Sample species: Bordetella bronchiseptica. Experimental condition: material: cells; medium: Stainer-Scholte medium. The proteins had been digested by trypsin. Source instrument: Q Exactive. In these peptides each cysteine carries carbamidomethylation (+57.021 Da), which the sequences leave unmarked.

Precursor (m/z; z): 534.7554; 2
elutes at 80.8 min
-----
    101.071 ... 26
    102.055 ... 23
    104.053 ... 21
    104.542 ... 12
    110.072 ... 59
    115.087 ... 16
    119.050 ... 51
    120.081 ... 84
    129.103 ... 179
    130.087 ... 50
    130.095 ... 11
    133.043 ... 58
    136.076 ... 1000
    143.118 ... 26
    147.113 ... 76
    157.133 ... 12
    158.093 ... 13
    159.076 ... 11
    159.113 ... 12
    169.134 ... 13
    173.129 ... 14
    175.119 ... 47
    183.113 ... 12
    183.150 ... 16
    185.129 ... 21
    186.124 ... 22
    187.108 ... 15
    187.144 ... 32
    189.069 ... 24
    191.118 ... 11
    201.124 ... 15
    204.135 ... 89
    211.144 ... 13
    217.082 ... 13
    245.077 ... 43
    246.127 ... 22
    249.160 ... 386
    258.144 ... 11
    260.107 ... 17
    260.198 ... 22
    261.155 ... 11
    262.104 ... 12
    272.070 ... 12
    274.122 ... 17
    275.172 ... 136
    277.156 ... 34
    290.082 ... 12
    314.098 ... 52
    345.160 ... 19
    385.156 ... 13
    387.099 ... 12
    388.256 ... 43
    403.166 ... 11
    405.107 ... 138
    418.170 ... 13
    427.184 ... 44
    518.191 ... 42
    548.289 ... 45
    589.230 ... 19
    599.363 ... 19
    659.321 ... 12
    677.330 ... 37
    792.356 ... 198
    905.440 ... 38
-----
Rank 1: YIDECLAGK
Confidence: secure
Mods: only the fixed ones
Mass error: +0.5 ppm
Explained intensity: 79%
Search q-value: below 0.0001
Taxon: Bordetella bronchiseptica
Fragment assignments: 102.06 [imm(E)]; 129.10 [y1-H2O]; 130.09 [y1-NH3]; 133.04 [imm(C(cam))]; 136.08 [imm(Y)]; 147.11 [y1]; 157.13 [internal LA-CO]; 185.13 [internal LA]; 186.12 [y2-H2O]; 187.11 [y2-NH3]; 204.14 [y2]; 217.08 [internal DE-CO]; 245.08 [internal DE]; 246.13 [internal CL-CO]; 249.16 [a2]; 258.14 [y3-NH3]; 272.07 [internal EC-H2O]; 274.12 [internal CL]; 275.17 [y3]; 277.16 [b2]; 290.08 [internal EC]; 345.16 [internal CLA]; 385.16 [internal ECL-H2O]; 387.10 [internal DEC-H2O]; 388.26 [y4]; 403.17 [internal ECL]; 405.11 [internal DEC]; 518.19 [internal IDEC]; 548.29 [y5]; 659.32 [y6-H2O]; 677.33 [y6]; 792.36 [y7]; 905.44 [y8]